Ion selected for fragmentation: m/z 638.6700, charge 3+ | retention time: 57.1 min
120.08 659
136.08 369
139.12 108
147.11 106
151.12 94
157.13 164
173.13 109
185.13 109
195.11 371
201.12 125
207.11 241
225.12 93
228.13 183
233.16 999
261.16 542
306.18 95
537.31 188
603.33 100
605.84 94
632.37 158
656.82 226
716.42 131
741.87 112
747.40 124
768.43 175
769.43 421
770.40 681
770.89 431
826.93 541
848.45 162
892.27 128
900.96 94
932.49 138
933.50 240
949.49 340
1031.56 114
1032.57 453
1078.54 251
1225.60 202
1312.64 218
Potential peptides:
1. LFIHN(deam)KEVYHEKDIK | 0.80
2. LFIHNKEVYHEKDIK via the M+1 peak | 0.10
Species: Homo sapiens
Neutral mass: 1912.988 Da
Assignments (best match): 120.08 [imm F]; 136.08 [imm Y]; 147.11 [y1]; 233.16 [a2]; 261.16 [b2]; 769.43 [y6]; 770.40 [b12²⁺]; 770.89 [y12²⁺]; 900.96 [y14²⁺]; 932.49 [y7]; 1031.56 [y8]

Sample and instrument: Derived from Homo sapiens. The proteins were cleaved with trypsin. Fragmentation was carried out by HCD.